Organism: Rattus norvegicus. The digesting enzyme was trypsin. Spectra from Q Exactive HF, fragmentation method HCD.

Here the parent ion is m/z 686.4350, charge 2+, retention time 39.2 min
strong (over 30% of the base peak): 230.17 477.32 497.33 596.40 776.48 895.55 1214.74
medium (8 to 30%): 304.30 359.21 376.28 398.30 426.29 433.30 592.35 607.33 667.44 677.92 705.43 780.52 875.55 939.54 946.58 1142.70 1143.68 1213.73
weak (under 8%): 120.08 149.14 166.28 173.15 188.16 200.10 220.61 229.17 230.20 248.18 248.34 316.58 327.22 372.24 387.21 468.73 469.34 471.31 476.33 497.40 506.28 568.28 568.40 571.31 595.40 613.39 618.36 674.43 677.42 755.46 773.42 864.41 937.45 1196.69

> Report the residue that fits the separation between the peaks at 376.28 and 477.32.
Here the gap is 101.04, a match for threonine (T) with its residue mass of 101.05.

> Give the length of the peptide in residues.
A total of 9 residues.

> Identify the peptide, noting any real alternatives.
[+229.1629]-PVAVALDTK[+229.1629]
Chance of being right: 90%
Could also be: -

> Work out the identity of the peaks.
| m/z | ion |
|---|---|
| 230.17 | whole tag |
| 327.22 | b1 |
| 376.28 | y1 |
| 398.30 | a2 |
| 426.29 | b2 |
| 469.34 | a3 |
| 477.32 | y2 |
| 497.33 | b3 |
| 592.35 | y3 |
| 596.40 | b4 |
| 667.44 | b5 |
| 677.42 | p-H2O²⁺ |
| 677.92 | p-NH3²⁺ |
| 705.43 | y4 |
| 776.48 | y5 |
| 780.52 | b6 |
| 875.55 | y6 |
| 895.55 | b7 |
| 946.58 | y7 |